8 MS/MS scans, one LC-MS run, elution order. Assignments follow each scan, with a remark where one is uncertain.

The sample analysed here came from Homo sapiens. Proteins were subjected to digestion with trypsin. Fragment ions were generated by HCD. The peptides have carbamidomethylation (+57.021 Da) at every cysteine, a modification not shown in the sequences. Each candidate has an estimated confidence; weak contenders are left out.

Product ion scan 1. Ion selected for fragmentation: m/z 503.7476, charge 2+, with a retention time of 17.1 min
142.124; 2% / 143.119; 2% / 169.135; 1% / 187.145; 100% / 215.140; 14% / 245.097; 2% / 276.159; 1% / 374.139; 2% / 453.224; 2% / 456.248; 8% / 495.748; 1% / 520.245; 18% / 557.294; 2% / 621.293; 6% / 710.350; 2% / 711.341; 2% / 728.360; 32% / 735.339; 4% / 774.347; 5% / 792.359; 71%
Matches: {"TIGNTPM[Oxidation]EK": "secure, 99%"}
Monoisotopic mass: 1005.4801 Da | Matched intensity: 96% | Bond coverage: 6 of 8
Explained peaks:
- 276.16: y2 +EK
- 520.25: y4 +PM[Oxidation]
- 621.29: y5 +T
- 735.34: y6 +N
- 792.36: y7 +G
- 453.22: y8^2+ +I
- 215.14: b2 +TI
- 456.25: y4-CH4SO
- 557.29: y5-CH4SO
- 728.36: y7-CH4SO
- 774.35: y7-H2O
- 187.15: a2
- 245.10: internal-PM[Oxidation]
- 374.14: internal-PM[Oxidation]E

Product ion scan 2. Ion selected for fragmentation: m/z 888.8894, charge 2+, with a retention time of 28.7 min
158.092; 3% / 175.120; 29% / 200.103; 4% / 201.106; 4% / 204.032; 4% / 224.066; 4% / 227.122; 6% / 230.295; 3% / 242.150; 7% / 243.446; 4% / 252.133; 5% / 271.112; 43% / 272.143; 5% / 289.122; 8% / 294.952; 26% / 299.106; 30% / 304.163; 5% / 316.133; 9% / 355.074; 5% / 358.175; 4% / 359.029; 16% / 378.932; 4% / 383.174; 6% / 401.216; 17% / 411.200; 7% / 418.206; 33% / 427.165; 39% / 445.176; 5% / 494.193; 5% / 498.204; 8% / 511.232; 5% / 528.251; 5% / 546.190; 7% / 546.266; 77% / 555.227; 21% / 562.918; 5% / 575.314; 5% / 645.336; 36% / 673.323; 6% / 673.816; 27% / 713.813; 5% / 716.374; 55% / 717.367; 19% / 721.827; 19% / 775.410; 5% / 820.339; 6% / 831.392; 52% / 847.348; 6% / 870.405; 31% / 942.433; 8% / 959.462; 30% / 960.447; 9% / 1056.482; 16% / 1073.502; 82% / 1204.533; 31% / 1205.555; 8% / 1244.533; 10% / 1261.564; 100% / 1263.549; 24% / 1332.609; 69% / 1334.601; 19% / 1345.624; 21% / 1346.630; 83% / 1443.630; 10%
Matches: {"[Carbamyl]-CLQAGMNQDAVQNER": "secure, 99%"}
Monoisotopic mass: 1775.7679 Da | Matched intensity: 54% | Bond coverage: 12 of 14
Explained peaks:
- 175.12: y1 +R
- 304.16: y2 +E
- 418.21: y3 +N
- 546.27: y4 +Q
- 645.34: y5 +V
- 716.37: y6 +A
- 831.39: y7 +D
- 959.46: y8 +Q
- 1073.50: y9 +N
- 1204.53: y10 +M
- 1261.56: y11 +G
- 1332.61: y12 +A
- 158.09: y1-NH3
- 528.25: y4-H2O
- 942.43: y8-NH3
- 1056.48: y9-NH3
- 1244.53: y11-NH3
- 1443.63: y13-NH3
- 721.83: y13-H2O^2+
- 200.10: internal-QA
- 242.15: internal-LQ

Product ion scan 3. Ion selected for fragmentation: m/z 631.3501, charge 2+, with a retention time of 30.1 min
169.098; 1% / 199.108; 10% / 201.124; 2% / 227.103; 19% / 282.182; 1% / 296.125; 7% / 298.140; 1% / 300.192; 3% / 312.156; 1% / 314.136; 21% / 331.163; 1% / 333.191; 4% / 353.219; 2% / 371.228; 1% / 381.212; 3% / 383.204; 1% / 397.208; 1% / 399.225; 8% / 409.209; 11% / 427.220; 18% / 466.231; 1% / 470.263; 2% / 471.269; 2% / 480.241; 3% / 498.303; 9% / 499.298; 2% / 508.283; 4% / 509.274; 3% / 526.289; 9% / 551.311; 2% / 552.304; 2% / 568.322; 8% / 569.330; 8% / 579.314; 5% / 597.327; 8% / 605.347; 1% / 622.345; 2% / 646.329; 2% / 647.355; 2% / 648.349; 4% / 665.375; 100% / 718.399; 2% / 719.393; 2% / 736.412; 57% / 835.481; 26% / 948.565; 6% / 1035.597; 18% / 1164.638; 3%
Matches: {"PESLVAPPAPAGR": "secure, 99%"}
Monoisotopic mass: 1260.6826 Da | Matched intensity: 90% | Bond coverage: 8 of 12
Explained peaks:
- 471.27: y5
- 568.32: y6 +P
- 665.38: y7 +P
- 333.19: y7^2+
- 736.41: y8 +A
- 835.48: y9 +V
- 948.57: y10 +L
- 1035.60: y11 +S
- 1164.64: y12 +E
- 227.10: b2 +PE
- 314.14: b3 +S
- 427.22: b4 +L
- 526.29: b5 +V
- 597.33: b6 +A
- 383.20: y4-NH3
- 648.35: y7-NH3
- 296.13: b3-H2O
- 409.21: b4-H2O
- 508.28: b5-H2O
- 579.31: b6-H2O
- 199.11: a2
- 399.23: a4
- 569.33: a6
- 622.35: p-H2O^2+
- 169.10: internal-AP
- 201.12: internal-SL
- 282.18: internal-SLV-H2O
- 300.19: internal-SLV
- 371.23: internal-SLVA

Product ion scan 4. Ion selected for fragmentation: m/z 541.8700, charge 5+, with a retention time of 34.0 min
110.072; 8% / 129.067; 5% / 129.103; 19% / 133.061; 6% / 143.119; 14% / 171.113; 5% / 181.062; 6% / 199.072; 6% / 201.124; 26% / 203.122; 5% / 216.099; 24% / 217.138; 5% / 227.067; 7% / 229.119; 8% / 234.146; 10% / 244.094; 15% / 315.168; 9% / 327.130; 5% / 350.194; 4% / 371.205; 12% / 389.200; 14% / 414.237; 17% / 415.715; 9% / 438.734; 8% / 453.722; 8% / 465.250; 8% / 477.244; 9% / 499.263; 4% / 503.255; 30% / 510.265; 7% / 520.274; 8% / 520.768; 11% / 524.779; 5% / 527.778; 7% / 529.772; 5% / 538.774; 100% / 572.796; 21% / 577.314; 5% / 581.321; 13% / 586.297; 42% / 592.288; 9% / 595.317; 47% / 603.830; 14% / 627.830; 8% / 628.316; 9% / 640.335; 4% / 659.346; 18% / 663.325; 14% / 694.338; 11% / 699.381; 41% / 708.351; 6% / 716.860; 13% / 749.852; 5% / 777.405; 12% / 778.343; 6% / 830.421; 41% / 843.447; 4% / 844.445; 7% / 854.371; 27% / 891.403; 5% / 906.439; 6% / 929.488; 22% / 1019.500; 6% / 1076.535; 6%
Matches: {"GLKDPEHVEALQDQSQVMLSQHSK at M+1": "favoured, 65%", "GLKDPEHVEALQDQ[Deamidated]SQVMLSQHSK": "outside chance, 20%", "GLKDPEHVEALQDQSQ[Deamidated]VMLSQHSK": "outside chance, 5%"}
Explained peaks for the leading candidate:
- 234.15: y2 +SK
- 371.21: y3 +H
- 499.26: y4 +Q
- 586.30: y5 +S
- 699.38: y6 +L
- 350.19: y6^2+
- 830.42: y7 +M
- 415.72: y7^2+
- 929.49: y8 +V
- 465.25: y8^2+
- 572.80: y10^2+ +SQ
- 694.34: y12^2+ +DQ
- 171.11: b2 +GL
- 414.24: b4 +KD
- 640.34: b6 +PE
- 389.20: b7^2+ +H
- 438.73: b8^2+ +V
- 503.26: b9^2+ +E
- 1076.54: b10 +A
- 538.77: b10^2+
- 595.32: b11^2+ +L
- 659.35: b12^2+ +Q
- 716.86: b13^2+ +D
- 129.10: y1-H2O
- 520.27: y9-H2O^2+
- 520.77: y9-NH3^2+
- 628.32: y11-NH3^2+
- 749.85: y13-NH3^2+
- 906.44: y16-NH3^2+
- 529.77: b10-H2O^2+
- 708.35: b13-NH3^2+
- 143.12: a2
- 201.12: internal-LS
- 216.10: internal-QS
- 229.12: internal-VE
- 244.09: internal-QD
- 315.17: internal-SQV
- 110.07: imm H

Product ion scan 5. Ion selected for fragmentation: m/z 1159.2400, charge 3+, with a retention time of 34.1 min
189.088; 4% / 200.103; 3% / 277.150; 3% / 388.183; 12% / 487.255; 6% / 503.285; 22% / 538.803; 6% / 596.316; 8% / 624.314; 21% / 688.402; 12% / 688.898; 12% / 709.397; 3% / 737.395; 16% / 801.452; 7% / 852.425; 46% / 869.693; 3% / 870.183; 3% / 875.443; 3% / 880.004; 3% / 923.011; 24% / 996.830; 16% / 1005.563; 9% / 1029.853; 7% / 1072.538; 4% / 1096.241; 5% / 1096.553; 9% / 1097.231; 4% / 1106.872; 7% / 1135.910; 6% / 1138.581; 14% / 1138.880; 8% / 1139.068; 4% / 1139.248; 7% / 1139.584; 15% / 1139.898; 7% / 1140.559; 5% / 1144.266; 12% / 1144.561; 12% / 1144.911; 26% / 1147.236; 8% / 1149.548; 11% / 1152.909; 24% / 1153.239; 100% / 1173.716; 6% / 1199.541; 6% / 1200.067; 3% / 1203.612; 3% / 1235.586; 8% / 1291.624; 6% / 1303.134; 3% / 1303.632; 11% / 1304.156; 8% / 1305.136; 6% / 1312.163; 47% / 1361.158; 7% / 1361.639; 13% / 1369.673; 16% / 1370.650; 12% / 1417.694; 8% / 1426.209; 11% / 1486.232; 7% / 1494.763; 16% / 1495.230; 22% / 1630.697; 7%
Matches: {"STAQVHLDSMESNTESRPESLVAPPAPAGRSPR at M+1": "probable, 90%"}
Monoisotopic mass: 3473.6957 Da | Matched intensity: 66% | Bond coverage: 13 of 32
Explained peaks:
- 1005.56: y10
- 503.29: y10^2+
- 538.80: y11^2+ +A
- 688.40: y14^2+ +SLV
- 801.45: y16^2+ +PE
- 923.01: y18^2+ +SR
- 1138.58: y22^2+
- 1312.16: y25^2+ +SME
- 1369.67: y26^2+ +D
- 1426.21: y27^2+ +L
- 1494.76: y28^2+ +H
- 1072.54: y30^3+ +QV
- 189.09: b2 +ST
- 388.18: b4 +AQ
- 487.26: b5 +V
- 624.31: b6 +H
- 737.40: b7 +L
- 852.43: b8 +D
- 1199.54: b11 +SME
- 1630.70: b15
- 1200.07: b22^2+
- 1235.59: b23^2+ +A
- 1303.13: y25-H2O^2+
- 1303.63: y25-NH3^2+
- 1361.16: y26-NH3^2+
- 1417.69: y27-NH3^2+
- 1486.23: y28-NH3^2+
- 596.32: a6
- 1152.91: p-H2O^3+
- 1153.24: p-NH3^3+
- 200.10: internal-AQ
- 688.90: y14^2+ 13C

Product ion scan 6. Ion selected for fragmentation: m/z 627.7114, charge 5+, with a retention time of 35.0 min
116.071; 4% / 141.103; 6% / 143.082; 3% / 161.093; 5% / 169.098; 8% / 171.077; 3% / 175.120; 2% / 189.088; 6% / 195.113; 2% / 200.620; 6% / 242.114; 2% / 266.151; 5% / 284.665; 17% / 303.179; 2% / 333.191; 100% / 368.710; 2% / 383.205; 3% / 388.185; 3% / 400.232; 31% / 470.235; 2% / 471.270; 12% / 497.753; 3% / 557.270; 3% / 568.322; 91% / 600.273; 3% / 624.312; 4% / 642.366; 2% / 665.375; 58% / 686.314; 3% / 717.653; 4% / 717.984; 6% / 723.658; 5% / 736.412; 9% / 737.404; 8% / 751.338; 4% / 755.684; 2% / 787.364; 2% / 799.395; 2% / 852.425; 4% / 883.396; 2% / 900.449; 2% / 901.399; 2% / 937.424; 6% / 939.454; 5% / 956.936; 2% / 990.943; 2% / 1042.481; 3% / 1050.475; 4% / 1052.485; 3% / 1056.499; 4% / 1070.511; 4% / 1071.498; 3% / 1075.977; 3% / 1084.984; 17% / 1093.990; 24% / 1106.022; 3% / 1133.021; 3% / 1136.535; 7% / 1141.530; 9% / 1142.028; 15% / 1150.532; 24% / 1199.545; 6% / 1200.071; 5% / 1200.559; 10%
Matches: {"STAQVHLDSMESNTESRPESLVAPPAPAGR": "secure, 99%"}
Monoisotopic mass: 3133.5098 Da | Matched intensity: 85% | Bond coverage: 19 of 29
Explained peaks:
- 175.12: y1 +R
- 303.18: y3 +AG
- 400.23: y4 +P
- 200.62: y4^2+
- 471.27: y5 +A
- 568.32: y6 +P
- 284.67: y6^2+
- 665.38: y7 +P
- 333.19: y7^2+
- 736.41: y8 +A
- 368.71: y8^2+
- 189.09: b2 +ST
- 388.19: b4 +AQ
- 624.31: b6 +VH
- 737.40: b7 +L
- 852.43: b8 +D
- 939.45: b9 +S
- 470.24: b9^2+
- 1199.55: b11 +ME
- 600.27: b11^2+
- 751.34: b14^2+ +SNT
- 937.42: b17^2+ +ESR
- 1050.48: b19^2+ +PE
- 1093.99: b20^2+ +S
- 1150.53: b21^2+ +L
- 1200.07: b22^2+ +V
- 383.21: y4-NH3
- 171.08: b2-H2O
- 242.11: b3-H2O
- 1052.49: b10-H2O
- 1084.98: b20-H2O^2+
- 1141.53: b21-H2O^2+
- 1142.03: b21-NH3^2+
- 161.09: a2
- 141.10: internal-AP-CO
- 169.10: internal-AP
- 195.11: internal-PP
- 266.15: internal-APP

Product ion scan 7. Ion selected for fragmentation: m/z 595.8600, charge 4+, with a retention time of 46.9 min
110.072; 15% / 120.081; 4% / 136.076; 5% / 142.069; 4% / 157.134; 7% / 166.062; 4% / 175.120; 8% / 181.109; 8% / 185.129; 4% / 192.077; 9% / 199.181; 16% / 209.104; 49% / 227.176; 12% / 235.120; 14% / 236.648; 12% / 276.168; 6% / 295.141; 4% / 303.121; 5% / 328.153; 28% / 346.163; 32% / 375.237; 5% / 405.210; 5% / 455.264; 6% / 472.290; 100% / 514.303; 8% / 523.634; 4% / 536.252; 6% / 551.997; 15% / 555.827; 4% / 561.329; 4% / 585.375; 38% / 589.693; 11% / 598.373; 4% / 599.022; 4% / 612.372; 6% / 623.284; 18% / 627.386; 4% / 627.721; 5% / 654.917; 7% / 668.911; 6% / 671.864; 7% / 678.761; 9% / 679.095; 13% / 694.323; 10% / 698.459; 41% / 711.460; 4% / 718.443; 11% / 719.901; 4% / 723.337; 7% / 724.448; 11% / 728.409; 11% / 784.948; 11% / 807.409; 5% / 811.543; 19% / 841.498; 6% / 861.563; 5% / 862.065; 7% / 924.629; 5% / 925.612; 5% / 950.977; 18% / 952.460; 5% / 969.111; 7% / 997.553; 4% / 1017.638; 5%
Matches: {"AHHPSQPVRFGKLLLLLPSLR at M+1": "probable, 90%"}
Monoisotopic mass: 2378.4063 Da | Matched intensity: 70% | Bond coverage: 12 of 20
Explained peaks:
- 175.12: y1 +R
- 375.24: y3 +SL
- 472.29: y4 +P
- 236.65: y4^2+
- 585.38: y5 +L
- 698.46: y6 +L
- 811.54: y7 +L
- 924.63: y8 +L
- 861.56: y15^2+
- 969.11: y17^2+ +SQ
- 1017.64: y18^2+ +P
- 678.76: y18^3+
- 724.45: y19^3+ +H
- 209.10: b2 +AH
- 346.16: b3 +H
- 671.86: b12^2+
- 728.41: b13^2+ +L
- 784.95: b14^2+ +L
- 523.63: b14^3+
- 841.50: b15^2+ +L
- 561.33: b15^3+
- 599.02: b16^3+ +L
- 455.26: y4-NH3
- 328.15: b3-H2O
- 181.11: a2
- 199.18: internal-LL-CO
- 227.18: internal-LL
- 235.12: internal-HP
- 110.07: imm H
- 120.08: imm F
- 679.10: y18^3+ 13C
- 862.07: y15^2+ 13C

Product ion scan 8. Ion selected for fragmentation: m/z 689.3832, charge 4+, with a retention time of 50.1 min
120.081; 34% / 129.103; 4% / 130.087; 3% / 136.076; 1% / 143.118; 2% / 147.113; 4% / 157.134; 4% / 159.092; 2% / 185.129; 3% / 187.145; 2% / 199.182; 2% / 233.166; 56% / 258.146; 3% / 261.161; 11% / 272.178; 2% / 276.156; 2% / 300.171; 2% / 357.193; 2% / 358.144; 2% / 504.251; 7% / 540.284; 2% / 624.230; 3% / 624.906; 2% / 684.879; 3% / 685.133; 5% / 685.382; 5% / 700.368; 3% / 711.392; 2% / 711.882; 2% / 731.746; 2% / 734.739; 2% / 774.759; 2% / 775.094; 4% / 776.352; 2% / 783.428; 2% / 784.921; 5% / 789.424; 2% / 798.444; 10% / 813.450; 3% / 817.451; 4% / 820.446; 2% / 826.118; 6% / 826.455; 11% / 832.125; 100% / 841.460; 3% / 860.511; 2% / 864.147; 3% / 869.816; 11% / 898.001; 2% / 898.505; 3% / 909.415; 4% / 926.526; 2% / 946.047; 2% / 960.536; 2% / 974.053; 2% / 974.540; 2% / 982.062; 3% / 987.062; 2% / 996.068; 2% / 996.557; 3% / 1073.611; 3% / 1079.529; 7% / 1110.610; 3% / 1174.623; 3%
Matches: {"FITAERIELLFFRKTIGNTPMEK": "secure, 99%"}
Monoisotopic mass: 2753.4938 Da | Matched intensity: 75% | Bond coverage: 13 of 22
Explained peaks:
- 147.11: y1 +K
- 276.16: y2 +E
- 504.25: y4 +PM
- 776.35: y7 +GNT
- 711.39: y12^2+
- 784.92: y13^2+ +F
- 841.46: y14^2+ +L
- 898.00: y15^2+ +L
- 731.75: y18^3+ +RIE
- 774.76: y19^3+ +E
- 798.44: y20^3+ +A
- 832.13: y21^3+ +T
- 869.82: y22^3+ +I
- 261.16: b2 +FI
- 1073.61: b9
- 129.10: y1-H2O
- 130.09: y1-NH3
- 258.15: y2-H2O
- 700.37: b6-H2O
- 813.45: b7-H2O
- 233.17: a2
- 684.88: p-H2O^4+
- 685.13: p-NH3^4+
- 358.14: internal-PME
- 120.08: imm F
- 685.38: p-NH3^4+ 13C
- 775.09: y19^3+ 13C
- 898.51: y15^2+ 13C